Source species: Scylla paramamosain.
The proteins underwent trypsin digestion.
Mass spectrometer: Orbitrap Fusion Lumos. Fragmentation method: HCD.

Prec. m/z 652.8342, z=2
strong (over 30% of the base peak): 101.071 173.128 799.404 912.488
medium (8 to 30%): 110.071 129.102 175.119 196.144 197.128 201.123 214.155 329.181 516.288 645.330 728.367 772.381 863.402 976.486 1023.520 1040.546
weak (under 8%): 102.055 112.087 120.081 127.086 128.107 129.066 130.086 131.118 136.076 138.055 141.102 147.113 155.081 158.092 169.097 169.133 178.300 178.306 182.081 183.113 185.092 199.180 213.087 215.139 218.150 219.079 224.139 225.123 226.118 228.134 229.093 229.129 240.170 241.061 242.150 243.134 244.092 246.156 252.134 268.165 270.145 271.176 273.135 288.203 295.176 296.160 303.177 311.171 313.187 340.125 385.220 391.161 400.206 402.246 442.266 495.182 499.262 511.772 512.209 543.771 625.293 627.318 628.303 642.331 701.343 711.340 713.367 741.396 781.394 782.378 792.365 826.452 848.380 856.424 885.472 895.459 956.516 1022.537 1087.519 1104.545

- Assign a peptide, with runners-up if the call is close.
  SLQIAM[Oxidation]ENNLR (0.99)

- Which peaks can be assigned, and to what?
  101.071,imm Q
102.055,imm E
112.087,imm R-NH3
158.092,y1-NH3
173.128,a2
175.119,y1
183.113,b2-H2O
201.123,b2
271.176,y2-NH3
288.203,y2
311.171,b3-H2O
313.187,int. QIA
329.181,b3
385.220,y3-NH3
402.246,y3
442.266,b4
499.262,y4-NH3
516.288,y4
543.771,y9-H2O++
627.318,y5-H2O
628.303,y5-NH3
642.331,b6-H2O
645.330,y5
728.367,y6-CH4SO
792.365,y6
799.404,y7-CH4SO
863.402,y7
912.488,y8-CH4SO
976.486,y8
1040.546,y9-CH4SO
1087.519,y9-NH3
1104.545,y9